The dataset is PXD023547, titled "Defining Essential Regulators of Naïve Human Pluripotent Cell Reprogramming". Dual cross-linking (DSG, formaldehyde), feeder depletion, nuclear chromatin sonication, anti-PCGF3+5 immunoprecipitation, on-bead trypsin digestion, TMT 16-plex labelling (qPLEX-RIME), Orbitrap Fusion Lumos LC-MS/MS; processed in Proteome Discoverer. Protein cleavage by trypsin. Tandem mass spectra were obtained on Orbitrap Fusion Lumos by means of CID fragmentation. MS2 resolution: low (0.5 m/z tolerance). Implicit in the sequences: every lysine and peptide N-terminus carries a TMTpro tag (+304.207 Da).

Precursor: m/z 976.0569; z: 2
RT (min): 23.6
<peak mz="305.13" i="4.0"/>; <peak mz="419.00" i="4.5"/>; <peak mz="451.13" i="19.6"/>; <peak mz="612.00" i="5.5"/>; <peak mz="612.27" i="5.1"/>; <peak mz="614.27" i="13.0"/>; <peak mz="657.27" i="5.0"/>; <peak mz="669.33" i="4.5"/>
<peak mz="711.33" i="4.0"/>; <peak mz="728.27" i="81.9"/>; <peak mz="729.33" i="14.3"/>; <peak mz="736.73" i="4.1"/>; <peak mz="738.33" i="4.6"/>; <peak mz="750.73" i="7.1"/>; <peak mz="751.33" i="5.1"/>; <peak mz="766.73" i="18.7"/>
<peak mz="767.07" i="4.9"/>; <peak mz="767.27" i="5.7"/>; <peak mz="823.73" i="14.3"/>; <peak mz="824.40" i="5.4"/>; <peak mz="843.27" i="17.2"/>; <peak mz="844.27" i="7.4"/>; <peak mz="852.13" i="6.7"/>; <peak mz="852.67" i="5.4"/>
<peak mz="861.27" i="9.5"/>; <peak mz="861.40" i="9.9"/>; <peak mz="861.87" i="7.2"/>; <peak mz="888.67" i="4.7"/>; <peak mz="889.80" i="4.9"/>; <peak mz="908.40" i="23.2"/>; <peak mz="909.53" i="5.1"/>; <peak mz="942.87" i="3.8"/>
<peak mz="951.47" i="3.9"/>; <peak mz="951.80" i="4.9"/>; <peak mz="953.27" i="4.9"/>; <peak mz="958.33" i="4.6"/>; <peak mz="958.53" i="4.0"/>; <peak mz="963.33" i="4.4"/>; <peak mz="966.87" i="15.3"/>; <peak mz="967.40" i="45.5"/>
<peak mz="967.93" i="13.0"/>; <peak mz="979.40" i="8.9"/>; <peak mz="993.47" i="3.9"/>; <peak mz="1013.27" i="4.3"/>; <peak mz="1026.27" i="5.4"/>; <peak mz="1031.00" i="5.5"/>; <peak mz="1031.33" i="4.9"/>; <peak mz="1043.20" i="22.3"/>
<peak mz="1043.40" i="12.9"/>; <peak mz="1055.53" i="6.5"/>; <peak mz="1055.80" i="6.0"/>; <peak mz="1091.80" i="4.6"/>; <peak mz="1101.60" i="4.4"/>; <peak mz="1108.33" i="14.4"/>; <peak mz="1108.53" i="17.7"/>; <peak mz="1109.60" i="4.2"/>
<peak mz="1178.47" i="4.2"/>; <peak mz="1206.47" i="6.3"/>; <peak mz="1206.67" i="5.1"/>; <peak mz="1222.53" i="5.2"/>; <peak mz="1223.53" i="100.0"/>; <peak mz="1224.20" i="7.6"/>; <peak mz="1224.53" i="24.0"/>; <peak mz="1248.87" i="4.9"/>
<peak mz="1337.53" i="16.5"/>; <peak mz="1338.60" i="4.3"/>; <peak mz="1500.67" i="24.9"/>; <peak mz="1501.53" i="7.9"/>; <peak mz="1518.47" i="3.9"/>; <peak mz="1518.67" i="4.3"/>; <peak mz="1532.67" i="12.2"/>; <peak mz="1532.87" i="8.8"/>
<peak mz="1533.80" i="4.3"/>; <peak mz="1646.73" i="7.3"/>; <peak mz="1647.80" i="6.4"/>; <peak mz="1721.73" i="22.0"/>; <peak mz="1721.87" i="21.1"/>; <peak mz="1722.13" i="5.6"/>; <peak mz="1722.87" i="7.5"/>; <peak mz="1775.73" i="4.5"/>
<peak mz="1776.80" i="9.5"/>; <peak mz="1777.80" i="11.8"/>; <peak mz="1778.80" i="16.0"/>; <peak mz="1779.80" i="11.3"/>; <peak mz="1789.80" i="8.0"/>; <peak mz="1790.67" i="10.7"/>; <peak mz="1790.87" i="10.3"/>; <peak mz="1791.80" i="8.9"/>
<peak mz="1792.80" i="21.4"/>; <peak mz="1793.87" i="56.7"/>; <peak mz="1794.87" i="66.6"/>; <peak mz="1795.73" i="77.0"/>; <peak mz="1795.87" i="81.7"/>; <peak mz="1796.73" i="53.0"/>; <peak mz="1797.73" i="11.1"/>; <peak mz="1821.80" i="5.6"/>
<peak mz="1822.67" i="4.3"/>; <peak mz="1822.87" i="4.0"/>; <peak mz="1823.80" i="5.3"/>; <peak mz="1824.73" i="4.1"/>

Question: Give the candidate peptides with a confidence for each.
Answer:
1) NGKAEDNYK (secure)

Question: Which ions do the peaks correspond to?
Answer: {"y1": 451.13, "y2": 614.27, "y3": 728.27, "y4": 843.27, "y6": 1043.40, "y7^2+": 738.33, "y8": 1532.67, "y8^2+": 766.73, "b1": 419.00, "b3": 908.40, "b4": 979.40, "b5": 1108.53, "b6": 1223.53, "b7": 1337.53, "b8": 1500.67, "y6-NH3": 1026.27, "b6-NH3": 1206.47, "a4": 951.47, "precursor-H2O^2+": 966.87, "y3 13C": 729.33, "y4 13C": 844.27, "b3 13C": 909.53, "b5 13C": 1109.60, "b7 13C": 1338.60, "b8 13C": 1501.53}

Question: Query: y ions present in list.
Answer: y1, y2, y3, y4, y6, y7 and y8.

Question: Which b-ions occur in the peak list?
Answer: b1, b3, b4, b5, b6, b7 and b8.

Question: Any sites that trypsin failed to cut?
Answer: Missed cleavage count: 1; located after K3.

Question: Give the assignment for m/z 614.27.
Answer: The ion y2 accounts for m/z 614.27: the last 2 residues (YK), charge 1+.